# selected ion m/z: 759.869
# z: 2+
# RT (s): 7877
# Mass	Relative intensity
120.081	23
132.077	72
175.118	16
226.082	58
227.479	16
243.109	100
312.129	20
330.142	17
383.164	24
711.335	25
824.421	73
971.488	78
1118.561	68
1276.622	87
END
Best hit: NQSAFFLYSNATR (high, 99%)
Modifications: none
Theoretical neutral mass: 1517.7263 Da
Explained intensity: 87%
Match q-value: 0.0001
Precursor neutral mass: 1517.723 Da
Order not shown by the fragments: N1-Q2, Y8-T12
Fragment annotation:
243.109	b2
1276.622	y11
971.488	y8
824.421	y7
1118.561	y9
226.082	b2-NH3
711.335	y6
383.164	b4-H2O
120.081	imm(F)
312.129	b3-H2O
330.142	b3
175.118	y1

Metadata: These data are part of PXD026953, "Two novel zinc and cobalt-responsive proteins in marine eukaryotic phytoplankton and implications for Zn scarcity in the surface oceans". Conditions of this sample: organism: Thalassiosira pseudonana; strain: CCMP1335; material: whole cells; treatment: zinc added (no cobalt); time: log phase; medium: EDTA-buffered trace metal seawater medium. The proteins were cleaved with trypsin. The instrument was Q Exactive.